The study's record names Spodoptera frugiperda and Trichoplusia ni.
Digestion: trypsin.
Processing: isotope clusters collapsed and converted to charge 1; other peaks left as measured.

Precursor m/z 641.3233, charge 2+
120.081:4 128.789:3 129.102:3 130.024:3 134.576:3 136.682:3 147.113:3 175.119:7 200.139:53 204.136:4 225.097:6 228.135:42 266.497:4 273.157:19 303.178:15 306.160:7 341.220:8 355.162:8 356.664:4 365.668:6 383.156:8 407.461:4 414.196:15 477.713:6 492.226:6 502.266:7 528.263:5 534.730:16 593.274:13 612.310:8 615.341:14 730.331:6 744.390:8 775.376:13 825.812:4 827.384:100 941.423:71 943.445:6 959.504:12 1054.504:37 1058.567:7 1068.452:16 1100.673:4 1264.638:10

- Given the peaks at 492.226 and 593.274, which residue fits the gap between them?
  They sit 101.048 apart, and that matches threonine (T) (residue mass 101.048).

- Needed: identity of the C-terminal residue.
  That is arginine (R).

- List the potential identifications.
    NLINPHTGEMR, secure

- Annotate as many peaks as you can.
  y1 at 175.119 | a2 at 200.139 | b2 at 228.135 | y2 at 306.160 | b3 at 341.220 | y6-H2O++ at 356.664 | y6++ at 365.668 | y7++ at 414.196 | y4 at 492.226 | y5 at 593.274 | y6 at 730.331 | y7 at 827.384 | y8 at 941.423 | y9 at 1054.504

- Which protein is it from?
  Uncharacterized protein LOC113494126 isoform X1 (LOC113494126, A0A7E5VIJ3, Trichoplusia ni), residues 2937 to 2947.

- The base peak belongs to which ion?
  You are looking at y7 at m/z 827.384, which corresponds to the last 7 residues (PHTGEMR), charge 1+.